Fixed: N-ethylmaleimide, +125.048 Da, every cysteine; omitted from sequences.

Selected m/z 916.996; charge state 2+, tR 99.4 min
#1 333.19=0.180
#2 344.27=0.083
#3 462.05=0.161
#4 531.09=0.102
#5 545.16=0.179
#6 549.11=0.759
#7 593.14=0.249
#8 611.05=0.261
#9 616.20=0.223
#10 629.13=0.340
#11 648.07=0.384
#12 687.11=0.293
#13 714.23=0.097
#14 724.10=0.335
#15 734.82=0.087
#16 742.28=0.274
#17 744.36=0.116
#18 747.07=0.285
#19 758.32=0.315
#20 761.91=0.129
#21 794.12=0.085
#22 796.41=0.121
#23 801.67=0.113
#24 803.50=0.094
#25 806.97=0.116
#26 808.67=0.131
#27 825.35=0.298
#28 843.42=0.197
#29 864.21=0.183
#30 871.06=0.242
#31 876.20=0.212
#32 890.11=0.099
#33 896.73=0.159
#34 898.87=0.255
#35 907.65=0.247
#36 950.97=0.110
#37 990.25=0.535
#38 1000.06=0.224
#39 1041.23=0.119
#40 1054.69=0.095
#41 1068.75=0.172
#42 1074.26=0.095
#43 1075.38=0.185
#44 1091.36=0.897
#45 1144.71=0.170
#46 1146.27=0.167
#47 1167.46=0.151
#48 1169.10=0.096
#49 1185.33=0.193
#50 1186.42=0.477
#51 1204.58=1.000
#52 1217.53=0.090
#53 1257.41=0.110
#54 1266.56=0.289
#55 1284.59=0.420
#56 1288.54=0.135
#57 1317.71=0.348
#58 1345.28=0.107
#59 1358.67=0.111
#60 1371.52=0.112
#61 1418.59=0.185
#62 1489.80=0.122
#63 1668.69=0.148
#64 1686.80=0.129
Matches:
1. TEIATLLTNEVVSESVK	99%
Formula: C79H137N19O30
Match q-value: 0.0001
Neutral mass: 1831.977 Da
Residues whose order the peaks leave open: T1-I3, S15-V16
Explained peaks:
#1 333.19=0.180 "y3+"
#2 344.27=0.083 "?"
#3 462.05=0.161 "y4+"
#4 531.09=0.102 "y5-H2O+"
#5 545.16=0.179 "?"
#6 549.11=0.759 "y5+"
#7 593.14=0.249 "?"
#8 611.05=0.261 "b6-H2O+"
#9 616.20=0.223 "?"
#10 629.13=0.340 "b6+"
#11 648.07=0.384 "y6+"
#12 687.11=0.293 "?"
#13 714.23=0.097 "a7+"
#14 724.10=0.335 "b7-H2O+"
#15 734.82=0.087 "?"
#16 742.28=0.274 "b7+"
#17 744.36=0.116 "?"
#18 747.07=0.285 "y7+"
#19 758.32=0.315 "?"
#20 761.91=0.129 "?"
#21 794.12=0.085 "?"
#22 796.41=0.121 "?"
#23 801.67=0.113 "?"
#24 803.50=0.094 "?"
#25 806.97=0.116 "?"
#26 808.67=0.131 "?"
#27 825.35=0.298 "b8-H2O+"
#28 843.42=0.197 "b8+"
#29 864.21=0.183 "?"
#30 871.06=0.242 "?"
#31 876.20=0.212 "y8+"
#32 890.11=0.099 "?"
#33 896.73=0.159 "?"
#34 898.87=0.255 "?"
#35 907.65=0.247 "precursor-H2O++"
#36 950.97=0.110 "?"
#37 990.25=0.535 "y9+"
#38 1000.06=0.224 "?"
#39 1041.23=0.119 "?"
#40 1054.69=0.095 "?"
#41 1068.75=0.172 "?"
#42 1074.26=0.095 "y10-NH3+"
#43 1075.38=0.185 "?"
#44 1091.36=0.897 "y10+"
#45 1144.71=0.170 "?"
#46 1146.27=0.167 "?"
#47 1167.46=0.151 "b11-H2O+"
#48 1169.10=0.096 "?"
#49 1185.33=0.193 "b11+"
#50 1186.42=0.477 "?"
#51 1204.58=1.000 "y11+"
#52 1217.53=0.090 "?"
#53 1257.41=0.110 "?"
#54 1266.56=0.289 "b12-H2O+"
#55 1284.59=0.420 "b12+"
#56 1288.54=0.135 "?"
#57 1317.71=0.348 "y12+"
#58 1345.28=0.107 "?"
#59 1358.67=0.111 "?"
#60 1371.52=0.112 "b13+"
#61 1418.59=0.185 "y13+"
#62 1489.80=0.122 "y14+"
#63 1668.69=0.148 "b16-H2O+"
#64 1686.80=0.129 "b16+"

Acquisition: Cleaved with trypsin. Precursors were fragmented using CID; instrument: Orbitrap Fusion Lumos. Low-resolution MS/MS; allow 0.5 m/z on fragment masses.